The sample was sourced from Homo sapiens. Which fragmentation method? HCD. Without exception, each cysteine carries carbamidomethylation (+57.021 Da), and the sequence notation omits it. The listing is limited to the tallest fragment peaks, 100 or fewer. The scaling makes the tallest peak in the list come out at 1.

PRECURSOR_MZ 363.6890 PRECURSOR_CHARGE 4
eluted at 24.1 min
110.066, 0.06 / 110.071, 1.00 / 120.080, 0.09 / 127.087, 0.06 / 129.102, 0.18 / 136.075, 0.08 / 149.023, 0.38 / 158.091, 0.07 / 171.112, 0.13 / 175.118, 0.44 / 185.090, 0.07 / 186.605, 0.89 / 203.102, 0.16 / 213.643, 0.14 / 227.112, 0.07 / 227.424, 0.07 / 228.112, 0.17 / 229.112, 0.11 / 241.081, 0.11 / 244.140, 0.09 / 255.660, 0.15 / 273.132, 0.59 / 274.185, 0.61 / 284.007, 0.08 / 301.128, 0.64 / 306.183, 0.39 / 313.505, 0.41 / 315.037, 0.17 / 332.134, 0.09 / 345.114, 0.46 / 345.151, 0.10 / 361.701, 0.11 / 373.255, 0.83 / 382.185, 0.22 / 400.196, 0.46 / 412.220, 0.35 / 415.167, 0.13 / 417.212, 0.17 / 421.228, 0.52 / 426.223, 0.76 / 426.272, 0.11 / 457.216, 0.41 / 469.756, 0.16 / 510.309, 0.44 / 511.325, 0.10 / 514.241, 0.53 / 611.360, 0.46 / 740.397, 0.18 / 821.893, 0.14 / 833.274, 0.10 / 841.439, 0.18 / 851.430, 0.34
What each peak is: imm H 110.071, imm Y 136.075, y1-NH3 158.091, y1 175.118, b4²⁺ 229.112, y4²⁺ 255.660, a2 273.132, y2 274.185, b2 301.128, y5²⁺ 306.183, y8³⁺ 313.505, y6-H2O²⁺ 361.701, y3 373.255, b3-H2O 382.185, b3 400.196, y7-H2O²⁺ 412.220, y7²⁺ 421.228, b4 457.216, y8²⁺ 469.756, y4 510.309, b5 514.241, y5 611.360, y6 740.397, y7 841.439
ID: HYVGGPTETHVVR (99%)
PTMs: none
Molecular formula: C64H98N20O19
Monoisotopic mass: 1450.7317 Da
Matched intensity: 63%
Backbone bonds with an ion: 11 of 12